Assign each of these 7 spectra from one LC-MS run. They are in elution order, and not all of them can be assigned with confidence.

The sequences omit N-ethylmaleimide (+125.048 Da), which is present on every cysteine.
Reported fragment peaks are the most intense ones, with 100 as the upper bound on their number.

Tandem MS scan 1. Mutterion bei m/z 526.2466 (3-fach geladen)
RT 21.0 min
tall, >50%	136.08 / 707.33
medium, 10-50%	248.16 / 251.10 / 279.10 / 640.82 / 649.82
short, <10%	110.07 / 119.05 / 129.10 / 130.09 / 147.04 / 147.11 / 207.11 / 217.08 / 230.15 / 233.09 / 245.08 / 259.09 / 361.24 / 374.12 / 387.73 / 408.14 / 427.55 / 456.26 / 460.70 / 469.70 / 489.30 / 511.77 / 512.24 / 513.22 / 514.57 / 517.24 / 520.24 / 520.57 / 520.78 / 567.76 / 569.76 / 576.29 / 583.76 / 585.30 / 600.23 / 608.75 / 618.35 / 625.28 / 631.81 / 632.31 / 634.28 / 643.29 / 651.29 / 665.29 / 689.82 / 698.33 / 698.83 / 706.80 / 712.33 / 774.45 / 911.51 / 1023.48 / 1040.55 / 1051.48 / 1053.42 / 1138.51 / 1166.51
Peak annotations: y1 = 147.11; y2 = 248.16; y3 = 361.24; y4 = 489.30; y5 = 618.35; y6 = 774.45; y6(2+) = 387.73; y7 = 911.51; y7(2+) = 456.26; y8 = 1040.55; y8(2+) = 520.78; y9(2+) = 585.30; y10(2+) = 649.82; y11(2+) = 707.33; b2 = 279.10; b3 = 408.14; b9(2+) = 608.75; b10(2+) = 665.29; y1-H2O = 129.10; y1-NH3 = 130.09; y2-H2O = 230.15; y8-H2O(2+) = 511.77; y9-H2O(2+) = 576.29; y10-H2O(2+) = 640.82; y11-H2O(2+) = 698.33; y11-NH3(2+) = 698.83; b9-NH3(2+) = 600.23; b11-H2O(2+) = 706.80; a2 = 251.10; precursor-H2O(3+) = 520.24; precursor-NH3(3+) = 520.57; internal-DE-CO = 217.08; internal-DE = 245.08; internal-EE = 259.09; internal-DEE = 374.12; immonium H = 110.07; immonium Y = 136.08
Top hit: YDEEEHREQITK
Match probability: 99%
Also possible: none in contention
Elemental formula: C66H101N19O26 | Monoisotopic mass: 1575.7165 Da | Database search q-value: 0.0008 | Residues the ladder does not order: none

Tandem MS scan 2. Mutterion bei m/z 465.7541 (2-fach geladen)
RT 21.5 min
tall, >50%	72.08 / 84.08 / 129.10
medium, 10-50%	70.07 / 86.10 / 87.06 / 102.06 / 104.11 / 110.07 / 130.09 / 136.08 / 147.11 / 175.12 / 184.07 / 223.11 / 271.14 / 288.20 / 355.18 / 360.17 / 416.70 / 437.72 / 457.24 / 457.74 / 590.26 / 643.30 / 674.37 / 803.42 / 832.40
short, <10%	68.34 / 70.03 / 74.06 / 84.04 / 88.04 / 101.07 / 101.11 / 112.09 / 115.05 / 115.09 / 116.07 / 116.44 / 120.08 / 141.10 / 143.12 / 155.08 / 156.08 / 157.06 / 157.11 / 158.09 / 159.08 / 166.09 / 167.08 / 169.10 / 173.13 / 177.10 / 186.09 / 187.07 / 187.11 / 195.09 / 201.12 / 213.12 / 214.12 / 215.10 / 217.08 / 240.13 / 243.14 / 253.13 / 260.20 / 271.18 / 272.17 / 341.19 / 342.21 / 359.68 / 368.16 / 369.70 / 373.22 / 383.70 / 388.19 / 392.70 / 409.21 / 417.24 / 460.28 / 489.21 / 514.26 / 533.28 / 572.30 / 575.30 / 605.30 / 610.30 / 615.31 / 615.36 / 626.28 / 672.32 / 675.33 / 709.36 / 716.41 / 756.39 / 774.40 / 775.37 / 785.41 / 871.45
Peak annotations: y1 = 175.12; y2 = 288.20; y3 = 417.24; y5 = 675.33; y6 = 774.40; b4 = 514.26; b5 = 643.30; b6 = 756.39; y1-H2O = 157.11; y1-NH3 = 158.09; y2-NH3 = 271.18; b5-NH3 = 626.28; a5 = 615.31; precursor-NH3(2+) = 457.24; immonium V = 72.08; immonium E-H2O = 84.04; immonium L/I = 86.10; immonium E = 102.06; immonium R-NH3 = 112.09; precursor-NH3(2+) M+1 = 457.74
Top hit: RVEEELR
Match probability: 55%
Also possible: none in contention

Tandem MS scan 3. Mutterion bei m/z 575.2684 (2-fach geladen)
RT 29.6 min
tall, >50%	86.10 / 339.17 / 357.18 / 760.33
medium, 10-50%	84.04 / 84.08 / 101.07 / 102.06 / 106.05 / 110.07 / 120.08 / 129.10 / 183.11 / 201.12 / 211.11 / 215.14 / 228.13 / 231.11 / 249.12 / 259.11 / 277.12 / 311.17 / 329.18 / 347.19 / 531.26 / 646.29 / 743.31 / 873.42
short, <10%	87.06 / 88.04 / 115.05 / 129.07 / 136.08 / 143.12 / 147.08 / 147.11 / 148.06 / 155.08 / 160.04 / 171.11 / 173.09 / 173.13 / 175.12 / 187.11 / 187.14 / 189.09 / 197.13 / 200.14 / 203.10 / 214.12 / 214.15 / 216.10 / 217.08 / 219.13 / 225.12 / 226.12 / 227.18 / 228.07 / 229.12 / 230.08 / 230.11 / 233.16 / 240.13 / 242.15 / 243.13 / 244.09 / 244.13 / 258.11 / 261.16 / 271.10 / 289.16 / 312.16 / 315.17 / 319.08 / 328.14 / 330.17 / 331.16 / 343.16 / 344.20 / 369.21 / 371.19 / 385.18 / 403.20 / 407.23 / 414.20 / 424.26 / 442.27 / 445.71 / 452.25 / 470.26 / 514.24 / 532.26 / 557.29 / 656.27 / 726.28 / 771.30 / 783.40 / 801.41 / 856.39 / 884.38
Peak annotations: y1 = 175.12; y2 = 289.16; y3 = 403.20; y4 = 531.26; y5 = 646.29; y6 = 760.33; y7 = 873.42; b2 = 277.12; y4-NH3 = 514.24; y6-NH3 = 743.31; y7-NH3 = 856.39; b2-H2O = 259.11; a1 = 102.06; a2 = 249.12; internal-IND = 343.16; immonium E-H2O = 84.04; immonium L/I = 86.10; immonium N = 87.06; immonium D = 88.04; immonium Q = 101.07; immonium F = 120.08
Top hit: EFINDQNNR
Match probability: 99%
Also possible: none in contention
Elemental formula: C47H72N16O18 | Monoisotopic mass: 1148.5210 Da | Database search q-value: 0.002 | Residues the ladder does not order: E1-F2

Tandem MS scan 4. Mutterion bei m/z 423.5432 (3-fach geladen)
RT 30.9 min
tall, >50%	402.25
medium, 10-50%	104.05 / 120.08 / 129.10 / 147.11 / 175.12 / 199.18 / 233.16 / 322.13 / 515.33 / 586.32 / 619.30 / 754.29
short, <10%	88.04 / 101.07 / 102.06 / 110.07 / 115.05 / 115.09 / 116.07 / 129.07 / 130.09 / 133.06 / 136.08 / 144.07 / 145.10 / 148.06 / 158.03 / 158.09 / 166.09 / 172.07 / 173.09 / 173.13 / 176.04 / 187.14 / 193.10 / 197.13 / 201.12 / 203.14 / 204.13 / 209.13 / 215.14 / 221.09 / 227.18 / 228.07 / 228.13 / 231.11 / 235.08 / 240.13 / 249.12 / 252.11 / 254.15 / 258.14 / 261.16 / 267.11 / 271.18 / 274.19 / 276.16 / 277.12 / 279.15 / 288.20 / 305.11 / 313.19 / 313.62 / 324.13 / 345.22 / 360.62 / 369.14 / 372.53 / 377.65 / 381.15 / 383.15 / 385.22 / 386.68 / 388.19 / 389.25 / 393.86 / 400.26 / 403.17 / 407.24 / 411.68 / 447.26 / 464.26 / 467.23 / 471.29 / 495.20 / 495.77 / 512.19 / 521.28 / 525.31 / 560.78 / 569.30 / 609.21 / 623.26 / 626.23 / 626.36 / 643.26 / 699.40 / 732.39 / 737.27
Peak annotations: y1 = 175.12; y2 = 288.20; y3 = 345.22; y4 = 402.25; y5 = 515.33; y10(2+) = 569.30; b3 = 383.15; b4 = 512.19; b5 = 626.23; b5(2+) = 313.62; b6 = 754.29; b6(2+) = 377.65; y1-NH3 = 158.09; y2-NH3 = 271.18; y4-NH3 = 385.22; y6-NH3 = 626.36; y10-NH3(2+) = 560.78; b5-NH3 = 609.21; b5-NH3(2+) = 305.11; b6-NH3 = 737.27; b6-NH3(2+) = 369.14; internal-LGG = 228.13; internal-NHE = 381.15; internal-NHEN = 495.20; immonium Q = 101.07; immonium E = 102.06; immonium M = 104.05; immonium H = 110.07
Top hit: MNHENQLGGLR
Match probability: 99%
Also possible: none in contention
Elemental formula: C51H85N19O17S | Monoisotopic mass: 1267.6092 Da | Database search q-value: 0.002 | Residues the ladder does not order: N2-H3

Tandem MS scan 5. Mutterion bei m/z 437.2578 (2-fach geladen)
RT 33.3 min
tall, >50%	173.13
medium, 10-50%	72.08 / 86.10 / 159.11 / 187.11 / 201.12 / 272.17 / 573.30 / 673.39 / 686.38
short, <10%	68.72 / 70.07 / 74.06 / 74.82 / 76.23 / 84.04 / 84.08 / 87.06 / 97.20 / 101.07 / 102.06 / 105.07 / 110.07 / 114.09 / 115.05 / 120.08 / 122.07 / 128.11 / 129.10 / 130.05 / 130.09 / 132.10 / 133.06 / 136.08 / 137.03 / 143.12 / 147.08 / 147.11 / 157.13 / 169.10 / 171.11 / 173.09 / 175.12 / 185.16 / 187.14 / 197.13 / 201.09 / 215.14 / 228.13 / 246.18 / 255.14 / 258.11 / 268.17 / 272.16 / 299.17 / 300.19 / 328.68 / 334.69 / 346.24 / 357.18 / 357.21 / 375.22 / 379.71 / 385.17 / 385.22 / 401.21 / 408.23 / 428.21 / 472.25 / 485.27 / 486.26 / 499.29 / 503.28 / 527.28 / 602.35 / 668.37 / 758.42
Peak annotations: y1 = 147.11; y2 = 246.18; y3 = 375.22; y4 = 503.28; y5 = 602.35; y6 = 673.39; b2 = 201.12; b3 = 272.16; b5 = 499.29; y1-H2O = 129.10; y1-NH3 = 130.09; y3-H2O = 357.21; y4-H2O = 485.27; y4-NH3 = 486.26; y6-NH3(2+) = 328.68; y7-NH3(2+) = 385.22; a2 = 173.13; internal-AV-CO = 143.12; internal-AV = 171.11; internal-VQ = 228.13; internal-QE = 258.11; internal-AVQ = 299.17; internal-VQE = 357.18; internal-AVQE = 428.21; immonium V = 72.08; immonium E-H2O = 84.04; immonium K-NH3 = 84.08; immonium L/I = 86.10; immonium Q = 101.07; immonium E = 102.06
Top hit: SIAVQEVK
Match probability: 99%
Also possible: none in contention
Elemental formula: C38H68N10O13 | Monoisotopic mass: 872.4967 Da | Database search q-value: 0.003 | Residues the ladder does not order: S1-I2

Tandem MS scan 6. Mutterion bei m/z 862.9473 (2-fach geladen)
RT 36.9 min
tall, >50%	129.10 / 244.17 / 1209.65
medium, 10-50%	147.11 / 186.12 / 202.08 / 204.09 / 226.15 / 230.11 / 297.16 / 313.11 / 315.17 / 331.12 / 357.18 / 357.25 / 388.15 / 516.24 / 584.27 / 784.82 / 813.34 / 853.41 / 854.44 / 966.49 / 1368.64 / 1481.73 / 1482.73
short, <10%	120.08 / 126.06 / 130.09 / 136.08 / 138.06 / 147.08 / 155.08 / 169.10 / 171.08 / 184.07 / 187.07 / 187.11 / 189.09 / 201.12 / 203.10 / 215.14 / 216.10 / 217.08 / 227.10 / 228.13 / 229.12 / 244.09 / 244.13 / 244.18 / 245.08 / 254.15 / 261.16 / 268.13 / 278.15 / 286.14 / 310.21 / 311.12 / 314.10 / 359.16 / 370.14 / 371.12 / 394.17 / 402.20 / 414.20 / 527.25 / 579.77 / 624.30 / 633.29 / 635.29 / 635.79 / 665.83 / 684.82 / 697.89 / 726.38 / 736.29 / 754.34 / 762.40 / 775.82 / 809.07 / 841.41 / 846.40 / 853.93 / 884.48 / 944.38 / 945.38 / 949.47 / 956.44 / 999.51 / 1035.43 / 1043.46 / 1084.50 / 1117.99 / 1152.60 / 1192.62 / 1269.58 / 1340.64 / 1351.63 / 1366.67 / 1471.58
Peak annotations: y1 = 147.11; y2 = 244.17; y3 = 357.25; y8 = 884.48; y9 = 999.51; y11 = 1209.65; y13(2+) = 697.89; y14(2+) = 762.40; b2 = 202.08; b3 = 331.12; b4 = 388.15; b5 = 516.24; b7 = 726.38; b8 = 841.41; b10 = 1084.50; b12 = 1269.58; b12(2+) = 635.29; b13 = 1368.64; b13(2+) = 684.82; b14 = 1481.73; y1-H2O = 129.10; y1-NH3 = 130.09; y2-H2O = 226.15; y11-NH3 = 1192.62; b2-H2O = 184.07; b3-H2O = 313.11; b3-NH3 = 314.10; b4-H2O = 370.14; b4-NH3 = 371.12; a13 = 1340.64; precursor-H2O(2+) = 853.93; precursor-NH3(2+) = 854.44; internal-GK = 186.12; internal-EG = 187.07; internal-SE-CO = 189.09; internal-ID-CO = 201.12; internal-EN-CO = 216.10; internal-SE = 217.08; internal-QV = 228.13; internal-ID = 229.12; internal-EN = 244.09; internal-DE = 245.08; internal-EGK-H2O = 297.16; internal-VLP = 310.21; internal-EGK = 315.17; internal-SEGK = 402.20; b12(2+) M+1 = 635.79; b14 M+1 = 1482.73
Top hit: NSEGKPIDENGQVLPK
Match probability: 99%
Also possible: none in contention
Elemental formula: C73H121N21O27 | Monoisotopic mass: 1723.8741 Da | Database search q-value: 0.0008 | Residues the ladder does not order: N1-S2, P6-I7, E9-N10, G11-Q12

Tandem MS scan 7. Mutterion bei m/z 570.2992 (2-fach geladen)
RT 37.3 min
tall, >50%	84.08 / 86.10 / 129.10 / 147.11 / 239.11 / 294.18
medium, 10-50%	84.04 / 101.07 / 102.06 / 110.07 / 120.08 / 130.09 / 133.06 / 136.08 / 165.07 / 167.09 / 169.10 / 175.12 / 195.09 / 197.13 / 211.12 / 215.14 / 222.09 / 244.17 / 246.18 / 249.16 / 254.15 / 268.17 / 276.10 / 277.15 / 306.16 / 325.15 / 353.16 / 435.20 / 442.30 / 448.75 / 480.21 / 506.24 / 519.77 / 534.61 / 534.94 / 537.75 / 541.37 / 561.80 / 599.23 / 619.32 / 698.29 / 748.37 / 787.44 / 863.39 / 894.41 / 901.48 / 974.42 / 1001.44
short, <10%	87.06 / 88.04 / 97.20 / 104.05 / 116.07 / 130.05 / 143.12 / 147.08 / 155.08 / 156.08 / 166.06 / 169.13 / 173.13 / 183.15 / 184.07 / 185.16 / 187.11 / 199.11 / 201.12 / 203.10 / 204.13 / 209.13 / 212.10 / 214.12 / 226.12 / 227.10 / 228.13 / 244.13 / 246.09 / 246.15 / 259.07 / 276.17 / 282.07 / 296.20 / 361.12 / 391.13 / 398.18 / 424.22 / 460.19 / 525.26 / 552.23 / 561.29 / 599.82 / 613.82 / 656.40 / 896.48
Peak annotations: y1 = 147.11; y2 = 246.18; y4 = 442.30; y5 = 541.37; y6 = 656.40; y7 = 787.44; y8 = 901.48; y9(2+) = 519.77; b2 = 239.11; b3 = 353.16; b5 = 599.23; b6 = 698.29; b7(2+) = 398.18; b8 = 894.41; y1-H2O = 129.10; y1-NH3 = 130.09; a2 = 211.12; precursor-H2O(2+) = 561.29; internal-VPV = 296.20; internal-NMD = 361.12; internal-NMDV = 460.19; immonium K-NH3 = 84.08; immonium N = 87.06; immonium D = 88.04; immonium M = 104.05; immonium H = 110.07
Top hit: THNMDVPVVK
Match probability: 99%
Also possible: none in contention
Elemental formula: C49H82N14O15S | Monoisotopic mass: 1138.5805 Da | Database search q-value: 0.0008 | Residues the ladder does not order: none

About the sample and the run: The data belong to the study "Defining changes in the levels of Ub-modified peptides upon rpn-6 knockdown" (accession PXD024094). The sample was obtained from Caenorhabditis elegans. Study of how proteasome loss changes ubiquitinated peptides in young adult Caenorhabditis elegans. Day-5 adult worms were fed control vector RNAi or rpn-6 RNAi, and diGly-modified peptides were enriched and quantified label-free. Worms lysed in urea, trypsin digested, diGly (K-ε-GG) antibody enrichment of Ub-peptides, C18 StageTip cleanup, label-free LC-MS/MS on Q Exactive Plus. Enzyme used for proteolysis: trypsin. The technique used to fragment the peptides was HCD.